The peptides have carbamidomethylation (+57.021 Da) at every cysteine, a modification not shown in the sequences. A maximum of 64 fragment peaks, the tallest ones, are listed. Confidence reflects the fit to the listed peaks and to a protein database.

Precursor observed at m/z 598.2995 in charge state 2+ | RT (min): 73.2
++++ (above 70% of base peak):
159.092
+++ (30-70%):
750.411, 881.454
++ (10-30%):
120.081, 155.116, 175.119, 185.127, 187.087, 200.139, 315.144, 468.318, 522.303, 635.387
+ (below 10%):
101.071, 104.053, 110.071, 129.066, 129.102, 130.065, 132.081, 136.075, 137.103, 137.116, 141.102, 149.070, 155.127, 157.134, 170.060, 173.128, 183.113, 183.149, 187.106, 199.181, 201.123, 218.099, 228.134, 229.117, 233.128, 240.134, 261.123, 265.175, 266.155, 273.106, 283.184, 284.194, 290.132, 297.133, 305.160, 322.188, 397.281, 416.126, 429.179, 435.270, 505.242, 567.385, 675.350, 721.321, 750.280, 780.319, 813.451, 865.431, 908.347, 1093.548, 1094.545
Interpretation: GAWMDLSIFR
Confidence in the match: 99%
Other contenders: n/a
Mods: none
Chemical formula: C55H82N14O14S
Mass error: -0.9 ppm
Intensity explained: 56%
Bonds covered: 8 of 9
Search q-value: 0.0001
Protein match: Jerky protein homolog-like (JRKL, Q9Y4A0)
Species: Homo sapiens
Neutral mass: 1194.584 Da
Order not shown by the fragments: G1-A2
Identified fragments:
W immonium: 159.092
y6: 750.411
y7: 881.454
y5: 635.387
F immonium: 120.081
y4: 522.303
y1: 175.119
b3: 315.144
M immonium: 104.053
a2: 101.071
internal-LS-H2O: 183.113
y2: 322.188
internal-LS: 201.123
y3: 435.270
b2: 129.066
y2-NH3: 305.160
internal-LS-CO: 173.128
internal-DL: 229.117
b3-H2O: 297.133

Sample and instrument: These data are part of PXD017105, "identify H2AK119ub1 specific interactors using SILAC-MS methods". Sample origin: Homo sapiens. Recorded for this sample: strain: HEK293T; material: nuclear extract pull-down; extract: mononucleosome pull-down, in-gel digest; bait: H2AK119ub1 mononucleosome and unmodified H2A mononucleosome mixed. Proteolysis: trypsin. The mass spectrometer used was Q Exactive, with HCD as the fragmentation method.